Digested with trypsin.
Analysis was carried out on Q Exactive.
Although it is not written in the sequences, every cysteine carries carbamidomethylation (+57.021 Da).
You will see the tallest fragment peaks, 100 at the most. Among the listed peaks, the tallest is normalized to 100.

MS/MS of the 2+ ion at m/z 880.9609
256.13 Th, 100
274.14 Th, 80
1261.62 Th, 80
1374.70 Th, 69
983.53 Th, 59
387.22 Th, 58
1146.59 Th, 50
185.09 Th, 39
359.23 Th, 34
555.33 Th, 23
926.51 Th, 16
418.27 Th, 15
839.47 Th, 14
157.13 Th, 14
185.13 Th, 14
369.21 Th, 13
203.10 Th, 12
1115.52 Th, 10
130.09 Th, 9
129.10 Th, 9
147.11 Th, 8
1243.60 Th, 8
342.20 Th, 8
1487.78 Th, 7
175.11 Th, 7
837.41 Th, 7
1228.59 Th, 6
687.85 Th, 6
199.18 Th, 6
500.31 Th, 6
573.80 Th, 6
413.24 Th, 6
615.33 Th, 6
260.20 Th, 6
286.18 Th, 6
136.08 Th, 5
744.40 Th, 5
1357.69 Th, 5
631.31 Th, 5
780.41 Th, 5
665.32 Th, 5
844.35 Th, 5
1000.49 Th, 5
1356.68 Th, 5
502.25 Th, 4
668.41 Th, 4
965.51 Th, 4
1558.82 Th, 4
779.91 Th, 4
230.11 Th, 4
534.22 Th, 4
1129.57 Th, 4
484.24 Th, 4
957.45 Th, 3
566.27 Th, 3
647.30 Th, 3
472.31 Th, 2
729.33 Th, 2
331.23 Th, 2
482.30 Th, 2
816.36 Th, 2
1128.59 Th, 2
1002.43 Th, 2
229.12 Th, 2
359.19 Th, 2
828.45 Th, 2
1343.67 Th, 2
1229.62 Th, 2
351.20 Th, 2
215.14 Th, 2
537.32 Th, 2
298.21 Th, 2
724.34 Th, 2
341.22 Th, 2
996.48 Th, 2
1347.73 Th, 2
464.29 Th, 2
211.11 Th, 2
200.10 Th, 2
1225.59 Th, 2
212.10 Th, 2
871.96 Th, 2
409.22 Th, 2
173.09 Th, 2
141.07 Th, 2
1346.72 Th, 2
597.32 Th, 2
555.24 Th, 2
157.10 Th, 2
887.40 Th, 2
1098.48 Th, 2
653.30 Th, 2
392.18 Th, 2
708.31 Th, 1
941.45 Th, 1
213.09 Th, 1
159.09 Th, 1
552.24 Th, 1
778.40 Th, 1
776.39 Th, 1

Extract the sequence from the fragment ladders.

The precursor, m/z 880.9609 with charge state 2+, has neutral mass 1759.907 Da.

Beginning at water plus a proton (19.018), read the y ions from the C-terminus:
y1 147.11: +128.09 = K
y2 260.20: +113.09 = L/I
y3 331.23: +71.03 = A
y4 418.27: +87.04 = S
y5 555.33: +137.06 = H
y6 668.41: +113.08 = L/I
y8 839.47: +171.06 = a mass that would fit G + N
y9 926.51: +87.04 = S
y10 983.53: +57.02 = G
y11 1146.59: +163.06 = Y
y12 1261.62: +115.03 = D
y13 1374.70: +113.08 = L/I
y14 1487.78: +113.08 = L/I
y15 1558.82: +71.04 = A
Mass difference, last y ion to MH+: 202.09 = a mass that would fit A + M, or T + T

b series, N-terminal end first, starting from the mass of a proton (1.007):
b2 203.10: +202.09 = a mass that would fit A + M, or T + T
b3 274.14: +71.04 = A
b4 387.22: +113.08 = L/I
b5 500.31: +113.09 = L/I
b6 615.33: +115.02 = D
b7 778.40: +163.07 = Y
b ion 1343.67: +565.27 = a gap, left open

These steps get as far as (202.09 Da)ALLDYGS(171.06 Da)LHSALK, leaving the gaps open. L = Leu or Ile.

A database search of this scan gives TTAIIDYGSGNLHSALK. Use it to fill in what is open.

202.09 = TT (calculated 202.095)
171.06 = GN (calculated 171.064)
The peptide's calculated mass is 1759.910 Da.

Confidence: almost certain
Peak annotations: y1-H2O = 129.10; y1-NH3 = 130.09; imm. Y = 136.08; y1 = 147.11; int(AI-CO) = 157.13; int(TA) = 173.09; a2 = 175.11; b2-H2O = 185.09; int(AI) = 185.13; b2 = 203.10; int(ID) = 229.12; b3-H2O = 256.13; y2 = 260.20; b3 = 274.14; int(TAI) = 286.18; int(AII) = 298.21; y3 = 331.23; int(IID) = 342.20; a4 = 359.23; b4-H2O = 369.21; b4 = 387.22; int(IDY) = 392.18; int(LHSA) = 409.22; int(AIID) = 413.24; y4 = 418.27; a5 = 472.31; b5-H2O = 482.30; b5 = 500.31; y5-H2O = 537.32; y5 = 555.33; y11++ = 573.80; b6-H2O = 597.32; b6 = 615.33; y12++ = 631.31; y6 = 668.41; y13++ = 687.85; y14++ = 744.40; b7 = 778.40; y15++ = 779.91; y15++ isotope = 780.41; y8 = 839.47; precursor-H2O++ = 871.96; y9 = 926.51; y10-H2O = 965.51; y10 = 983.53; y11-H2O = 1128.59; y11-NH3 = 1129.57; y11 = 1146.59; y12-H2O = 1243.60; y12 = 1261.62; b13 = 1343.67; y13-H2O = 1356.68; y13-H2O isotope = 1357.69; y13 = 1374.70; y14 = 1487.78; y15 = 1558.82